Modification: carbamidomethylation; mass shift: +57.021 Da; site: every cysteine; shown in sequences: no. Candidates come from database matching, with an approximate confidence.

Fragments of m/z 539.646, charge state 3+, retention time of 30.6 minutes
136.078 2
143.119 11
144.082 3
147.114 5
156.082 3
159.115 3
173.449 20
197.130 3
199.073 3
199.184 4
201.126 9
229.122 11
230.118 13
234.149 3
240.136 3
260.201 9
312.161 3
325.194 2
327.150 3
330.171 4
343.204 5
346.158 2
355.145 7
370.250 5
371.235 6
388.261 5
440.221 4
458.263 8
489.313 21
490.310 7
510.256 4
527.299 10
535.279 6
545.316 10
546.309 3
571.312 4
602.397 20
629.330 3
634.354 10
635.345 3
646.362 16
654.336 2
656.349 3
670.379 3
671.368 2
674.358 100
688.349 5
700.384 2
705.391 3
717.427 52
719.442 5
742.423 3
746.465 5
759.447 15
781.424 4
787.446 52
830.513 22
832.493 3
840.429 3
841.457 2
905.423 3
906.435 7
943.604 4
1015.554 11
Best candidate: RVTTSELLDITQLK
Conf.: 99%
Modifications: none; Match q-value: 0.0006; Measured neutral mass: 1615.916 Da; Residues the ladder does not order: R1-S5
Peak labels:
b(6) 674.36
y(6) 717.43
b(7) 787.45
y(7) 830.51
y(4) 489.31
y(5) 602.40
a(6) 646.36
a(7) 759.45
int TQ 230.12
int LD 229.12
b(9) 1015.55
b(5) 545.32
b(5)-H2O 527.30
y(2) 260.20
int VT 201.13
y(3)-NH3 371.24
int ITQ 343.20
y(1) 147.11
y(3) 388.26
y(3)-H2O 370.25
y(8) 943.60
int SEL 330.17
int SEL-H2O 312.16
b(6)-H2O 656.35
b(12)-H2O²⁺ 670.38
int ITQ-H2O 325.19

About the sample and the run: In terms of species, the sample is from Fusobacterium nucleatum subsp. nucleatum ATCC 23726. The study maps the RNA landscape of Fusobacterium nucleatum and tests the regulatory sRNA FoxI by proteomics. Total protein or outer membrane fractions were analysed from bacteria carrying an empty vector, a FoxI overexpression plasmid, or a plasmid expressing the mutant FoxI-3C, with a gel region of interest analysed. Experimental condition: strain: ATCC 23726. Enzyme used for proteolysis: trypsin. Fragmentation: HCD; instrument: Orbitrap Fusion.